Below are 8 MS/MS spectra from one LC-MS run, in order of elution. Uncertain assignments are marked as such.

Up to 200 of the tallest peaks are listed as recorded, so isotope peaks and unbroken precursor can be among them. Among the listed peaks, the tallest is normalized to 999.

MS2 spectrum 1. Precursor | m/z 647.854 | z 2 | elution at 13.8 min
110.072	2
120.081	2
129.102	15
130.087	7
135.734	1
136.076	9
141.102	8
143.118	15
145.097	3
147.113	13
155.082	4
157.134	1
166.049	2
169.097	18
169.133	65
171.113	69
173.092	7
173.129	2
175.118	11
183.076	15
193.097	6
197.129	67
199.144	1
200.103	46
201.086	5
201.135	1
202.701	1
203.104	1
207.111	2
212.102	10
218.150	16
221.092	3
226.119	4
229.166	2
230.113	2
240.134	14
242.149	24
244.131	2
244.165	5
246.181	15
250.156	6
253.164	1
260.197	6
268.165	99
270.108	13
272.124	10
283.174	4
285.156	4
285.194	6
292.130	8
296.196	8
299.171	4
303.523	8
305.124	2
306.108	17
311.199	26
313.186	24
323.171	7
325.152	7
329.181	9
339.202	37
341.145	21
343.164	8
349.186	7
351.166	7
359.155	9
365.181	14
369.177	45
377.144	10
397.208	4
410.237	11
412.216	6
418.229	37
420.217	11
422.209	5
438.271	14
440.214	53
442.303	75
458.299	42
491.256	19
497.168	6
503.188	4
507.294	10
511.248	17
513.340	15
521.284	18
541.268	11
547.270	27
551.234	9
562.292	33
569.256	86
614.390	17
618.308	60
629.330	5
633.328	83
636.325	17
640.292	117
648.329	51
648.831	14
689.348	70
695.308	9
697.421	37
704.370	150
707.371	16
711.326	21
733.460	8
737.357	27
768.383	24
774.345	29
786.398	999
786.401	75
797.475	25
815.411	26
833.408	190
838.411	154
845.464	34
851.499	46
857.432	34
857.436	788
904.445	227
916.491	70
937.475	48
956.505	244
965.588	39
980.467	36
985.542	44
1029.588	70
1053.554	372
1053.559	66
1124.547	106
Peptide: VAAPVAPAAEAEAK [99%]
Elemental formula: C57H95N15O19; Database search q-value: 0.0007
Labelled peaks:
129.10	y(1)-H2O
130.09	y(1)-NH3
141.10	int AP-CO
143.12	a(2)
147.11	y(1)
169.10	int AP
169.13	int PV-CO
171.11	b(2)
173.09	int AE-CO
183.08	int AE-H2O
197.13	int PV
201.09	int AE
218.15	y(2)
240.13	int AAP
242.15	b(3)
268.17	int APV
272.12	int AAE
329.18	y(3)-H2O
339.20	b(4)
343.16	int AAEA
369.18	int PAAE
418.23	y(4)
420.22	y(9)-H2O^2
438.27	b(5)
440.21	int PAAEA
507.29	int PVAPAA
547.27	y(5)
569.26	int PAAEAE
618.31	y(6)
689.35	y(7)
768.38	y(8)-H2O
786.40	y(8)
857.44	y(9)
956.51	y(10)
1053.56	y(11)

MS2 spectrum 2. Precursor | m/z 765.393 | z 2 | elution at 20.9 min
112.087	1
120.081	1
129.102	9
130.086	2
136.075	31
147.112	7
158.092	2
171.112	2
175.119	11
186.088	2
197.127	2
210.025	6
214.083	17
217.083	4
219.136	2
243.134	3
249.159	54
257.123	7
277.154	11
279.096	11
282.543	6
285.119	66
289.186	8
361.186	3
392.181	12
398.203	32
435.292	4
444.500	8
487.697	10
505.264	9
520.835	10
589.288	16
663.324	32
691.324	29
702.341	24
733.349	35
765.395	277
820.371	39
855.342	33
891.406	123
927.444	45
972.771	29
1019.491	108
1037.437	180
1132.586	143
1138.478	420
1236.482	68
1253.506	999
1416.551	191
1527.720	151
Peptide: [Formyl]-NAAIIKAEGESEAAK [80%]
Labelled peaks:
129.10	y(1)-H2O
130.09	y(1)-NH3
147.11	y(1)
186.09	a(2)
214.08	b(2)
257.12	a(3)
285.12	b(3)
289.19	y(3)
398.20	b(4)
505.26	y(5)
691.32	y(7)
765.40	precursor^2
820.37	y(8)
891.41	y(9)
1019.49	y(10)
1132.59	y(11)

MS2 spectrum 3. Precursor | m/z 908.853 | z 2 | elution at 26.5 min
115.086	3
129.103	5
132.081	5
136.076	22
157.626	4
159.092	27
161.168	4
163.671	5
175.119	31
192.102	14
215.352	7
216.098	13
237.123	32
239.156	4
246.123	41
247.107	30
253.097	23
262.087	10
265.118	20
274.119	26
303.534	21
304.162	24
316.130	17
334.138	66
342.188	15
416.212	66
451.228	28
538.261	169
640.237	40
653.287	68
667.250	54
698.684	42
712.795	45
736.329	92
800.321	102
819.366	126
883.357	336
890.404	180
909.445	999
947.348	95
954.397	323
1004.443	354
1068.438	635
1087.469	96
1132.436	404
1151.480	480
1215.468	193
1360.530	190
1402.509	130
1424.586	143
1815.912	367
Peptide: YTSWM[Oxidation]NAM[Dioxidation]MDSFER [55%]; else YTSWM[Oxidation]NAMM[Dioxidation]DSFER [35%]
Labelled peaks, assuming the first:
136.08	Imm-Y
159.09	Imm-W
175.12	y(1)
237.12	a(2)
247.11	b(2)-H2O
265.12	b(2)
304.16	y(2)
334.14	b(3)-H2O
451.23	y(3)
538.26	y(4)
640.24	y(10)^2
653.29	y(5)
667.25	b(5)-H2O
947.35	y(7)
1132.44	y(9)
1215.47	y(10)-CH4SO

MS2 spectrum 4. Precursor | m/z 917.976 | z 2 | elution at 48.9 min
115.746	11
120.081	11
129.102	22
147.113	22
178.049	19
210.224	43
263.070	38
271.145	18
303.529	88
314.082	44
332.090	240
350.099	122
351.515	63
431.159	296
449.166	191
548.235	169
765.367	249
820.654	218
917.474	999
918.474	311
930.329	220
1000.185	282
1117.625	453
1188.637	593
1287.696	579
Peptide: [Formyl]-SM[Oxidation]SVVVADTGELDLVKK [35%]
Labelled peaks:
129.10	y(1)-H2O
147.11	y(1)
263.07	b(2)
332.09	b(3)-H2O
350.10	b(3)
431.16	b(4)-H2O
449.17	b(4)
548.24	b(5)
1117.63	y(10)
1188.64	y(11)
1287.70	y(12)

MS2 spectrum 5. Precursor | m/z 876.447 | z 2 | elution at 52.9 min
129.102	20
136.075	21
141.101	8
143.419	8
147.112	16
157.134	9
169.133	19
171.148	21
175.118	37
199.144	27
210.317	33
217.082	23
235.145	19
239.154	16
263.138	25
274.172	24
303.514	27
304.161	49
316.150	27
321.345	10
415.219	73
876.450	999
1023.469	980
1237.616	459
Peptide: VVSEVTLGYLAAEDER with an M+1 precursor [90%]
Elemental formula: C76H123N19O28; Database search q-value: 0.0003
Labelled peaks:
136.08	Imm-Y
171.15	a(2)
175.12	y(1)
199.14	b(2)
217.08	int SE
304.16	y(2)
316.15	int VSE
415.22	b(4)
1023.47	y(9)
1237.62	y(11)

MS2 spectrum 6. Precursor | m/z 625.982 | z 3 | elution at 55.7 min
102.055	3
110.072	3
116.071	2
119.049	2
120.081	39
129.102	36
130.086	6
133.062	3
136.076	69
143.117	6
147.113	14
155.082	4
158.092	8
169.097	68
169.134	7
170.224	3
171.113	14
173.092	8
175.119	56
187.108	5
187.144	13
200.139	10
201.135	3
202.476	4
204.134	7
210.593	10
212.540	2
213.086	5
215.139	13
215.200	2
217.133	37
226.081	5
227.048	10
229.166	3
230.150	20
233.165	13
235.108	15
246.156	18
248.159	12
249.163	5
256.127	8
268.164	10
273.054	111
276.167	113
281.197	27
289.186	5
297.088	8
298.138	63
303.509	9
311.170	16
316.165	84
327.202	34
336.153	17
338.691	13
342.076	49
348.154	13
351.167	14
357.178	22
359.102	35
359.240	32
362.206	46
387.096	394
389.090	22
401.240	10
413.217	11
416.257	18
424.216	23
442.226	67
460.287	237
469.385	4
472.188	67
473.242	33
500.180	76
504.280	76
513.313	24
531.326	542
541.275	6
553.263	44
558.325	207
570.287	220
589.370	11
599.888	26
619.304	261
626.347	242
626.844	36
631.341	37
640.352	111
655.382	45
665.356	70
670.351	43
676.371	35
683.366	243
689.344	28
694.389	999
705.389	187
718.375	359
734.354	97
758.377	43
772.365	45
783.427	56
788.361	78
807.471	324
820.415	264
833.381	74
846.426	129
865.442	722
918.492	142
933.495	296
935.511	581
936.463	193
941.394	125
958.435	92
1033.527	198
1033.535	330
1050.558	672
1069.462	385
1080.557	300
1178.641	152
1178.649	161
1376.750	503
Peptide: C[Pyro-carbamidomethyl]ENLPTKDQLYATIAR [75%]
Labelled peaks:
102.06	Imm-E
136.08	Imm-Y
155.08	int AT-H2O
158.09	y(1)-NH3
173.09	int AT
175.12	y(1)
187.14	int TI-CO
215.14	int TI
230.15	int TK
235.11	int YA
246.16	y(2)
273.05	b(2)
327.20	int PTK
336.15	int YAT
338.69	y(6)-H2O^2
357.18	int ENL
359.10	a(3)
359.24	y(3)
387.10	b(3)
442.23	int PTKD
460.29	y(4)
472.19	a(4)
500.18	b(4)
513.31	y(5)-H2O
531.33	y(5)
570.29	int PTKDQ
631.34	y(11)-H2O^2
640.35	y(11)^2
676.37	y(6)-H2O
694.39	y(6)
807.47	y(7)
941.39	b(8)
1033.54	y(9)-NH3
1050.56	y(9)
1069.46	b(9)
1178.65	y(10)
1376.75	y(12)

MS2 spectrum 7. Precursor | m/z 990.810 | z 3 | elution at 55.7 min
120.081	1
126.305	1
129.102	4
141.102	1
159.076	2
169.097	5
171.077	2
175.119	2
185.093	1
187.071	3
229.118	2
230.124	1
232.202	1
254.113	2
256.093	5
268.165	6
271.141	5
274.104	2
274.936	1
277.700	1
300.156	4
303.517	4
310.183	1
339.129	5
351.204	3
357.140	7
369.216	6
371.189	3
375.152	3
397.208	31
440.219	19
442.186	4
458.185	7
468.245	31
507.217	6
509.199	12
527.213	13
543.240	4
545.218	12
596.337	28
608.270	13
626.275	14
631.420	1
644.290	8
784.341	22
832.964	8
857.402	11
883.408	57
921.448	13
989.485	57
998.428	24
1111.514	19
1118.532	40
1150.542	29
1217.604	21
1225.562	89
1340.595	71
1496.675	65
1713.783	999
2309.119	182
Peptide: DASTTSVPAVEAKPLYDNLDVAC[Carbamidomethyl]TNYR [90%]
Elemental formula: C127H200N34O46S; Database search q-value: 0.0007
Labelled peaks:
141.10	int PA-CO
159.08	a(2)
169.10	int PA
175.12	y(1)
187.07	b(2)
229.12	int VE
256.09	b(3)-H2O
268.17	int VPA
274.10	b(3)
300.16	int AVE
357.14	b(4)-H2O
371.19	int AVEA
375.15	b(4)
397.21	int PAVE
458.19	b(5)-H2O
468.25	int PAVEA
545.22	b(6)-H2O
596.34	int PAVEAK
644.29	b(7)-H2O
784.34	y(6)
857.40	y(14)^2
883.41	y(7)
921.45	y(15)^2
998.43	y(8)
1111.51	y(9)
1225.56	y(10)
1340.60	y(11)
1713.78	y(14)
2309.12	y(20)

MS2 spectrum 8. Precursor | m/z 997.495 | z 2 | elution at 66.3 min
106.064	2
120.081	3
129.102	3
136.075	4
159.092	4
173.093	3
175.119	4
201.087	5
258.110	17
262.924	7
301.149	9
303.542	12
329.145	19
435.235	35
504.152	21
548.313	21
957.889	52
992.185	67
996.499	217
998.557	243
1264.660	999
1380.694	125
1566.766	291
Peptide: AEGAVWDPASGQYILPYR with an M+1 precursor [90%]
Elemental formula: C92H133N23O27; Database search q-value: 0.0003
Labelled peaks:
136.08	Imm-Y
159.09	Imm-W
173.09	a(2)
175.12	y(1)
201.09	b(2)
258.11	b(3)
301.15	a(4)
329.15	b(4)
435.24	y(3)
548.31	y(4)
1264.66	y(11)

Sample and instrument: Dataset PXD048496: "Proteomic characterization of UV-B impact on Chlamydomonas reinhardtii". organism=Chlamydomonas reinhardtii. The study examines how UV-B exposure changes the proteome of the green alga Chlamydomonas reinhardtii, with attention to photoprotection and light-harvesting complex proteins. Cells were exposed to UV-B or kept under a UV-B-blocking filter, both under dim white light, for 16 h, in three biological replicates each. Sample details: material: cells, membrane-enriched pellet; treatment: control (UV-B blocked); time: 16 h; medium: High Salt Medium. Proteins were digested with trypsin. MS instrument: Q Exactive HF.